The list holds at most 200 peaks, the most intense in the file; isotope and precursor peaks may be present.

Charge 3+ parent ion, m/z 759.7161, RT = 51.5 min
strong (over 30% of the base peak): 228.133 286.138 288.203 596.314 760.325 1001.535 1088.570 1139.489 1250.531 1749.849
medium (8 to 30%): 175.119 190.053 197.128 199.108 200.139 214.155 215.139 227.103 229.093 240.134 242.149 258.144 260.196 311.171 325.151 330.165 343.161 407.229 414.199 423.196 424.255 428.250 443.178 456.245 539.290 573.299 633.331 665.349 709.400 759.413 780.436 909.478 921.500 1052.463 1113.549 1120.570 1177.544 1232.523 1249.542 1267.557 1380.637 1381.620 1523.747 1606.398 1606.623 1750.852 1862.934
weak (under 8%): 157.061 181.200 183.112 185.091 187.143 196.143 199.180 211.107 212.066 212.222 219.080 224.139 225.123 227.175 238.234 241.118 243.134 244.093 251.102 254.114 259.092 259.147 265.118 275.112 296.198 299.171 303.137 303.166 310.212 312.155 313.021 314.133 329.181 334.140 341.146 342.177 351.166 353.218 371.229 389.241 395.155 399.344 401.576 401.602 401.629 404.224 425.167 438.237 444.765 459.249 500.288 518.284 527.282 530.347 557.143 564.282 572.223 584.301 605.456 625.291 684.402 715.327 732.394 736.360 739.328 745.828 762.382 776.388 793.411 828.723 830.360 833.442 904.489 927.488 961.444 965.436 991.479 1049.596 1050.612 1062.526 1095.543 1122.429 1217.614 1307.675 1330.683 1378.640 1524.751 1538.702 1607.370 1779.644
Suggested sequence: LNLTLPSSAIQSSDNYSTTHK (0.90)
Formula: C97H157N27O36; Calculated mass: 2276.1285 Da; Precursor mass error: -0.9 ppm; Intensity explained: 16%; Cleavages seen: 9 of 20; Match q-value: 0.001; Stretches of unproven order: L1-N2, L3-S7, S8-A9, D14-N15, S17-K21
Labelled peaks: y5 = 573.299; y6 = 736.360; y8 = 965.436; y9 = 1052.463; y10 = 1139.489; y11 = 1267.557; y12 = 1380.637; y14 = 1538.702; b2 = 228.133; y11-H2O = 1249.542; y11-NH3 = 1250.531; b2-NH3 = 211.107; b4-H2O = 424.255; b15-H2O = 1523.747; a2 = 200.139; b15-H2O 13C = 1524.751

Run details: Taxon: Schistosoma mansoni. Recorded for this sample: material: esophageal fragment of adult worm; time: adult, 45 days after mouse infection. The proteins underwent trypsin digestion. Instrument of acquisition: Q Exactive HF.